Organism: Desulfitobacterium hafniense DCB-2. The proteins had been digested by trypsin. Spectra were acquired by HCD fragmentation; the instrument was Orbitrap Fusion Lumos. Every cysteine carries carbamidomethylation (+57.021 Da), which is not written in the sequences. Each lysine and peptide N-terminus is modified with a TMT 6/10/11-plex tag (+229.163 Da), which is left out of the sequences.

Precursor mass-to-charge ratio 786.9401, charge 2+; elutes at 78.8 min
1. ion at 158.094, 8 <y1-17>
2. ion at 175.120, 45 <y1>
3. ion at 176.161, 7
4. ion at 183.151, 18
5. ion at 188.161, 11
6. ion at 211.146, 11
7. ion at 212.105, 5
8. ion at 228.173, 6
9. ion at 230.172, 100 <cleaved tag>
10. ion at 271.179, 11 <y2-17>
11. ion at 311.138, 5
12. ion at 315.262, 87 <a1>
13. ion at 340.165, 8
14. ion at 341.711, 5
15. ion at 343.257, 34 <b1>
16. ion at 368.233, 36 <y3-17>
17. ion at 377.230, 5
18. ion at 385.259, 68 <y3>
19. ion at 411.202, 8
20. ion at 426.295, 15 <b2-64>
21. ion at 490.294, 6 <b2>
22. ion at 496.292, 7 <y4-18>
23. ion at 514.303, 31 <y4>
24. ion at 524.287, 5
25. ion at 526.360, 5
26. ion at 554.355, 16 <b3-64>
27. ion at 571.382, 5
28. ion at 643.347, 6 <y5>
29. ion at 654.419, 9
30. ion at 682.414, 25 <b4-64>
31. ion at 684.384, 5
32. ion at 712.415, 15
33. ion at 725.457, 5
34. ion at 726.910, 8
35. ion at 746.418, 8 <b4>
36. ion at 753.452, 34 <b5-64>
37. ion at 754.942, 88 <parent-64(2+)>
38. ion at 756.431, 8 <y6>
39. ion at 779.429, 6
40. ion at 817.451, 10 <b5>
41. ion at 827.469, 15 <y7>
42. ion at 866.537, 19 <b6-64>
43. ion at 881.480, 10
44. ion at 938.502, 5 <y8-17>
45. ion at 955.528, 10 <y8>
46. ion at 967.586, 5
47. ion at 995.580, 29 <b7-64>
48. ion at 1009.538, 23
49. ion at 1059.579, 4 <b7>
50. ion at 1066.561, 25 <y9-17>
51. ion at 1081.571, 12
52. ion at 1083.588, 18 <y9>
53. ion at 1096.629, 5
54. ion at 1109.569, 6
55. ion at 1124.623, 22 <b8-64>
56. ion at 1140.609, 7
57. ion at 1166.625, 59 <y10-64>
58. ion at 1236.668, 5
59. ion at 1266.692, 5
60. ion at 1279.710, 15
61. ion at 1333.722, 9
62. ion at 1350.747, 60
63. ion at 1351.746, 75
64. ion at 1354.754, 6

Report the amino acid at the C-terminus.
That is arginine (R).

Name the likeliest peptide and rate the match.
IM[Oxidation]QQALEEPLR, almost certain

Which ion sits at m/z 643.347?
m/z 643.347: y5, the last 5 residues (EEPLR), charge 1+.

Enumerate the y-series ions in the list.
y1, y3, y4, y5, y6, y7, y8 and y9.

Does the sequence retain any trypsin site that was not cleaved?
Zero.

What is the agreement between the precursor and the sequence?
theoretical_mz=786.9345; error=+7.1 ppm.